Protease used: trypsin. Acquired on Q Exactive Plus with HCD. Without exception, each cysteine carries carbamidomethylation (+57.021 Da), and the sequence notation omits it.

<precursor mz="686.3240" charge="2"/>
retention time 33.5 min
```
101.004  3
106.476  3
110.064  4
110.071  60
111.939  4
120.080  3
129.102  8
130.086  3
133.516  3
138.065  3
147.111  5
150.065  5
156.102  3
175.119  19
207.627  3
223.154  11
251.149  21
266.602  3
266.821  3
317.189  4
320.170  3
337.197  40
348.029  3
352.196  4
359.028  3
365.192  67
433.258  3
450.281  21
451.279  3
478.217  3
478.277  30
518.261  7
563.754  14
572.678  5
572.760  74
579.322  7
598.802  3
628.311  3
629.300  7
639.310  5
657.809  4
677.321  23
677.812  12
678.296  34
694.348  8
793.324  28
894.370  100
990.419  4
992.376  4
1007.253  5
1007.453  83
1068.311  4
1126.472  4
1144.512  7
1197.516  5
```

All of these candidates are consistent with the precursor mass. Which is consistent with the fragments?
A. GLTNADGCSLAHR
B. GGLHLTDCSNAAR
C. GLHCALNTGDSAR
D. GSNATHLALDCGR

Candidate B.

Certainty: high
Labelled peaks:
mz,ion
110.071,H immonium
175.119,y1
223.154,internal LH-28
251.149,internal LH
317.189,y3
337.197,a4
352.196,internal HLT
365.192,b4
450.281,a5
478.277,b5
518.261,y5
563.754,b11^2
572.760,y10^2
579.322,b6
629.300,y11^2
657.809,y12^2
677.321,precursor-18^2
677.812,precursor-17^2
678.296,y6
694.348,b7
793.324,y7
894.370,y8
990.419,y9-17
1007.453,y9
1144.512,y10
1197.516,b12